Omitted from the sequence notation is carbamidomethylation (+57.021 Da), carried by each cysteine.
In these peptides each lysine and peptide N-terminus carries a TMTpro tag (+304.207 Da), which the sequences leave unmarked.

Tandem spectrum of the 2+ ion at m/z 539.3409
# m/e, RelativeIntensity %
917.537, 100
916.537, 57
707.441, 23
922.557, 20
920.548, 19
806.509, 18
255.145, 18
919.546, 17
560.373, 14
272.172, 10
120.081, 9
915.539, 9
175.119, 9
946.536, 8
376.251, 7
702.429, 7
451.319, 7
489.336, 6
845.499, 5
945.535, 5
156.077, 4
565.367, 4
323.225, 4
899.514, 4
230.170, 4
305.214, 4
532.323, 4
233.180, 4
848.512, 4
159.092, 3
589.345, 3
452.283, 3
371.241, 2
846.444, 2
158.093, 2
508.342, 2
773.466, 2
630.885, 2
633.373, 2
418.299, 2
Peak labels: 175.119 (y1) | 272.172 (y2) | 589.345 (y5) | 702.429 (y6) | 376.251 (b1) | 489.336 (b2) | 560.373 (b3) | 806.509 (b5) | 158.093 (y1-NH3) | 255.145 (y2-NH3) | 120.081 (Imm-F) | 305.214 (intact tag)
Top candidate: AIAVFPR
Certainty: 70%
Alternative assignments: AIAFVPR, probability 20%
These differ by one swap of neighbours.
Neutral mass: 1076.667 Da

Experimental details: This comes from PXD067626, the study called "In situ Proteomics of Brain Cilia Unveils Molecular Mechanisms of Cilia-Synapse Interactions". The sample comes from Mus musculus. Sample conditions: extract: streptavidin-enriched biotinylated proteins; fraction: fraction 11. Digested with trypsin. Fragment ions were generated by HCD.